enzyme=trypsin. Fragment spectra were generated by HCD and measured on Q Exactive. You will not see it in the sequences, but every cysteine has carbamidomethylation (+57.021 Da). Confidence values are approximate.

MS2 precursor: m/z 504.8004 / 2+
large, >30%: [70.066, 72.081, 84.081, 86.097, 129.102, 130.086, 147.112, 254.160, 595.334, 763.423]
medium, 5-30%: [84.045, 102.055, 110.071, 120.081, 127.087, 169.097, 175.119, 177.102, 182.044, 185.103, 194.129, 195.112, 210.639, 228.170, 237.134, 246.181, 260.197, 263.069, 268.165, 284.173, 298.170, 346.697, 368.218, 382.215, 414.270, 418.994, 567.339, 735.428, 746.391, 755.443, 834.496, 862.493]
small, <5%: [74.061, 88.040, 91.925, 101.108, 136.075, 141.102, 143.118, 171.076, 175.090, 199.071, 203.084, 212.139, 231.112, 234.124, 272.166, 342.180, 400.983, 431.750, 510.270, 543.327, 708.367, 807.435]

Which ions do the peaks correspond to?
70.066 imm. P, 72.081 imm. V, 84.081 imm. K-NH3, 101.108 imm. K, 120.081 imm. F, 129.102 y_1-H2O, 130.086 y_1-NH3, 141.102 PA-CO internal, 147.112 y_1, 169.097 PA internal, 195.112 PP internal, 228.170 y_2-H2O, 237.134 b_2-NH3, 246.181 y_2, 254.160 b_2, 268.165 PAV internal, 298.170 b_5++, 342.180 PPF internal, 346.697 b_6++, 382.215 b_7++, 414.270 y_4, 431.750 b_8++, 510.270 PPFPA internal, 567.339 a_5, 595.334 b_5, 735.428 a_7, 746.391 b_7-NH3, 755.443 y_7, 763.423 b_7, 834.496 a_8, 862.493 b_8

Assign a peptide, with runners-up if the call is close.
PRPPFPAVK
Certainty: 95%
Alternatives: n/a

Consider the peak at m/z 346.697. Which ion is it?
Peak at m/z 346.697, assigned b_6++: the first 6 residues (PRPPFP), charge 2+.

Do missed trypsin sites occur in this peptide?
Count: 0.

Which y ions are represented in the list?
y1, y2, y4 and y7.

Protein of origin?
NADH dehydrogenase (Quinone) (Cthe_0341, A3DCA0, Acetivibrio thermocellus), residues 302 to 310.